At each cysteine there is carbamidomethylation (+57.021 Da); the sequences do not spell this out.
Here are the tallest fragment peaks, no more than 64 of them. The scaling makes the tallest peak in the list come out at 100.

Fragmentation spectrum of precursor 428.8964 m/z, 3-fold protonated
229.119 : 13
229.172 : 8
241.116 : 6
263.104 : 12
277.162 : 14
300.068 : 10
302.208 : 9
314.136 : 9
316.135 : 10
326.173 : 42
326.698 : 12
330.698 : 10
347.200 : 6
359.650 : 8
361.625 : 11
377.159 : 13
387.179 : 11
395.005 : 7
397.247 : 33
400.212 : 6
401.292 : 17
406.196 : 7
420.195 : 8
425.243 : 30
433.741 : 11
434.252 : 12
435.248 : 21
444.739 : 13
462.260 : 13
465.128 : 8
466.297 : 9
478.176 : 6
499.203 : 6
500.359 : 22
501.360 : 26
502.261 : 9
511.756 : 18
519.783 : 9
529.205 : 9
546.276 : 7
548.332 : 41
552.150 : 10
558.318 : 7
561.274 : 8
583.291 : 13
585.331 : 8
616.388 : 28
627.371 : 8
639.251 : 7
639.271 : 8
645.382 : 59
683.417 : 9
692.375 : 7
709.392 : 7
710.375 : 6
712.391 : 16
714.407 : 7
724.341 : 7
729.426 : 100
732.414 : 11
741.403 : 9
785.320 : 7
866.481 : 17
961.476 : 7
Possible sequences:
1. VFDGHNDVLLR [99%]
Modified residues: none
Elemental formula: C57H89N17O17
Monoisotopic mass: 1283.6622 Da
Bonds covered: 5 of 10
Source protein: Renal dipeptidase family protein (BruAb2_0572, Q578E5)
Stretches of unproven order: V1-D3, N6-D7, L9-R11
Marked peaks: y3 at 401.292; y7^2 at 433.741; y8^2 at 462.260; y4 at 500.359; y6-NH3 at 712.391; y6 at 729.426; b7 at 785.320; y7 at 866.481

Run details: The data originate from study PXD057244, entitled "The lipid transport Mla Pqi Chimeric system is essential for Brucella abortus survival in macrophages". The sample is from Brucella abortus. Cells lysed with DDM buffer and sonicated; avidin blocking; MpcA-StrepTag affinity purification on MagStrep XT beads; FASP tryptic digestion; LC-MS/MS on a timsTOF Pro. Recorded for this sample: material: cell lysate; extract: Strep-tag affinity pull-down of MpcA (MagStrep XT beads). The digestion used trypsin. Source instrument: timsTOF Pro.